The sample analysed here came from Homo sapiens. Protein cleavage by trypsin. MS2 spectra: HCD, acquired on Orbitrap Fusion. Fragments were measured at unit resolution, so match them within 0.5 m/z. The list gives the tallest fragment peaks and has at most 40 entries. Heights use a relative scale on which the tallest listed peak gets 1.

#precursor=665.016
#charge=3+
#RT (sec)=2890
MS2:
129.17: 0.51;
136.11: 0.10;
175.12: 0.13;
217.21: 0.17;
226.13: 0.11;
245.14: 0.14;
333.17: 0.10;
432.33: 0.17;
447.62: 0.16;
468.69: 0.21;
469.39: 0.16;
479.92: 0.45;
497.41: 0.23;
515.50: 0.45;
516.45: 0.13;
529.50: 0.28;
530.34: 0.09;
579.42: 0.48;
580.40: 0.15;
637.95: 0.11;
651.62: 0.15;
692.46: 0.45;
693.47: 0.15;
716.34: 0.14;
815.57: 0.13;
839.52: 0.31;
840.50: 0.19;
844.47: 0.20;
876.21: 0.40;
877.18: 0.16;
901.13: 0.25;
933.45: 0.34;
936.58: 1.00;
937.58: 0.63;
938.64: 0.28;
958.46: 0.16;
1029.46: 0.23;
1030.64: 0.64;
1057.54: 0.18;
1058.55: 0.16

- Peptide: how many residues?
  17 amino acid residues.

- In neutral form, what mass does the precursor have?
  It is 1992.026 Da, since (m/z − 1.00728) × 3 gives that value.

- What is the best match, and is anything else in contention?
  KNPREEGM[Oxidation]VPFIFVGTR (confidence 99%)

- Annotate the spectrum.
    175.12 y1
  333.17 y3
  432.33 y4
  579.42 y5
  692.46 y6
  839.52 y7
  936.58 y8
  468.69 y8++
  876.21 y15++
  933.45 y16++
  958.46 b8
  479.92 b8++
  1057.54 b9
  529.50 b9++
  651.62 b11++
  226.13 b2-NH3
  901.13 b16-H2O++
  580.40 y5 13C
  693.47 y6 13C
  840.50 y7 13C
  937.58 y8 13C